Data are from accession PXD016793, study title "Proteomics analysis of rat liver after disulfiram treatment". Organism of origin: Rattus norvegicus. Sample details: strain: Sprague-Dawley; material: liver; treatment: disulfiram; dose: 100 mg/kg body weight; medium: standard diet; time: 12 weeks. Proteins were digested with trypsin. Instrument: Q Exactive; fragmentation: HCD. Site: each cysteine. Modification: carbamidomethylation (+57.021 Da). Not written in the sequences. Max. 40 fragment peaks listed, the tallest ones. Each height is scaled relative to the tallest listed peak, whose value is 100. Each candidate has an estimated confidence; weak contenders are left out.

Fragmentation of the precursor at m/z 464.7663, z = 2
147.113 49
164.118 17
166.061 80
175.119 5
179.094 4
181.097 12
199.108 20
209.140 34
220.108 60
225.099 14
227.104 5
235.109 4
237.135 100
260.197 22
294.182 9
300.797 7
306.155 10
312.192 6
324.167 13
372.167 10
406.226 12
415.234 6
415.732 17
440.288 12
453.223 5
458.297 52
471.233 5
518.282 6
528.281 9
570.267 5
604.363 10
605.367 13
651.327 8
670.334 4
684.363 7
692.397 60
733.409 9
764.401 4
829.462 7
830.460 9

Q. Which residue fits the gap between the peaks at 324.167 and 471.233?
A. It works out to 147.066, which fits phenylalanine (F) (residue mass 147.068).

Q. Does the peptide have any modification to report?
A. No, none to report.

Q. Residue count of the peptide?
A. Peptide length = 8 residues.

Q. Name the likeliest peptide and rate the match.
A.
1) VHSFPTLK: 99%

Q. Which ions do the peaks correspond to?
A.
y1 147.113
internal PT-H2O 181.097
internal PT 199.108
a2 209.140
internal HS 225.099
internal SF 235.109
b2 237.135
y2 260.197
y5-H2O^2+ 294.182
b3-H2O 306.155
internal PTL 312.192
b3 324.167
internal HSF 372.167
y7-H2O^2+ 406.226
y7^2+ 415.234
y4-H2O 440.288
b4-H2O 453.223
y4 458.297
b4 471.233
y5 605.367
b6-H2O 651.327
y6 692.397
y7 829.462

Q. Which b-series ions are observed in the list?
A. b2, b3 and b4.

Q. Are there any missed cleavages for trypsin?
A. The peptide contains none.

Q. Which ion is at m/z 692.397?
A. The peak at m/z 692.397 belongs to y6, i.e. the last 6 residues (SFPTLK), charge 1+.